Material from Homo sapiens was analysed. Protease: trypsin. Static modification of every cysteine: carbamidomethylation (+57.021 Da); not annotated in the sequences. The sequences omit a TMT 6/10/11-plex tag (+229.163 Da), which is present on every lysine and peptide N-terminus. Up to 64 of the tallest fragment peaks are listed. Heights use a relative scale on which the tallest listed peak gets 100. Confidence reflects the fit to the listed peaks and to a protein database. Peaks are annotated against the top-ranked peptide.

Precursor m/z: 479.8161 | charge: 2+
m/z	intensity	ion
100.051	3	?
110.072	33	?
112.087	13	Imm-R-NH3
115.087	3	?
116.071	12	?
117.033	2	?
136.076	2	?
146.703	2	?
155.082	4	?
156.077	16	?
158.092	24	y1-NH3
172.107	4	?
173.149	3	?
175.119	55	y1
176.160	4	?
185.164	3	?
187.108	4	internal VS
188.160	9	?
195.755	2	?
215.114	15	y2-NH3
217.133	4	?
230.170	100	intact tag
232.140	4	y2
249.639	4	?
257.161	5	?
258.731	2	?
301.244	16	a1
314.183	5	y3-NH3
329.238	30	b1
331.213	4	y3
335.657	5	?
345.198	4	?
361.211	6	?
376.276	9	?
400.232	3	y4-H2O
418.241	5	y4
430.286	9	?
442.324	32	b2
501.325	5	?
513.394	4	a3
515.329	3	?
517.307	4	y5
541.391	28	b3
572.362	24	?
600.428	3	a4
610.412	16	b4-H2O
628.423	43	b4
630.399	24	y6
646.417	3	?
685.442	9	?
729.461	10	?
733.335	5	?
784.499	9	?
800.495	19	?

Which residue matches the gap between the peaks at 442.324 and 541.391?
Spacing 99.067 -> valine (V), residue mass 99.068.

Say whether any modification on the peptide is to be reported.
Nope.

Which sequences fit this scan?
VLVSVGR, probability 0.98

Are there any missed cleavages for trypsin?
Missed sites: 0.

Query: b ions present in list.
b1, b2, b3 and b4.

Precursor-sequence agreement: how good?
The theoretical m/z is 479.8160, which gives an error of +0.3 ppm.